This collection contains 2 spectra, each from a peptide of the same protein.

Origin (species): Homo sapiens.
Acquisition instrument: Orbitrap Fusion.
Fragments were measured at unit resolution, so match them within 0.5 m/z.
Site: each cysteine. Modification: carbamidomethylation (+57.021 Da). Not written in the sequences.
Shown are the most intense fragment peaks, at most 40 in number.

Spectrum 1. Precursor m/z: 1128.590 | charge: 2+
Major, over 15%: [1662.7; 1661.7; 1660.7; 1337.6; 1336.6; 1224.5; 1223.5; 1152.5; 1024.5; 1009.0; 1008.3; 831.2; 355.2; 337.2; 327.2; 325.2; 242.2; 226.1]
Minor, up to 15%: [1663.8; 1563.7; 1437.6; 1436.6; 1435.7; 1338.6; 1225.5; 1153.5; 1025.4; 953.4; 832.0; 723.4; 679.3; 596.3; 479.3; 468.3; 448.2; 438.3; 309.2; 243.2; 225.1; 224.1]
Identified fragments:
  224.1 b2-18
  242.2 b2
  479.3 y3
  596.3 b6
  723.4 y5
  831.2 y14^2
  953.4 y7
  1008.3 y18^2
  1024.5 y8
  1025.4 y8+i
  1152.5 y9
  1153.5 y9+i
  1223.5 y10
  1224.5 y10+i
  1336.6 y11
  1337.6 y11+i
  1435.7 y12
  1436.6 y12+i
  1563.7 y13
  1660.7 y14
  1661.7 y14+i
Rank 1: LQPGSLPQVLAQATEMLYMR(+10.01), probability 0.99

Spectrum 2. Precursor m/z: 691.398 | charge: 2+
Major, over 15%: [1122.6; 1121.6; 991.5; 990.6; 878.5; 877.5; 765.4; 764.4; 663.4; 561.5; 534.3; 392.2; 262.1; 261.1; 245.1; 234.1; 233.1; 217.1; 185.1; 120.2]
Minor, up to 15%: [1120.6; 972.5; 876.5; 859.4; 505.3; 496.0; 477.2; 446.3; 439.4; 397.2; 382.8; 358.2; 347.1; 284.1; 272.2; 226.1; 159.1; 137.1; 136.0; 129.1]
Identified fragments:
  185.1 y1
  233.1 a2
  261.1 b2
  284.1 y2
  382.8 y6^2
  392.2 b3
  397.2 y3
  439.4 y7^2
  477.2 a4
  496.0 y8^2
  505.3 b4
  534.3 y4
  561.5 y9^2
  663.4 y5
  764.4 y6
  765.4 y6+i
  859.4 y7-18
  877.5 y7
  878.5 y7+i
  972.5 y8-18
  990.6 y8
  991.5 y8+i
  1121.6 y9
  1122.6 y9+i
Rank 1: FIMILTEHLVR(+10.01), probability 0.99

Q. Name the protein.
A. Nuclear cap-binding protein subunit 1 (NCBP1, Q09161).

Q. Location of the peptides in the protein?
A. LQPGSLPQVLAQATEMLYMR (382-401), FIMILTEHLVR (717-727).

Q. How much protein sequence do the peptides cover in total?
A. Covered: 31 of 790 residues = 4%.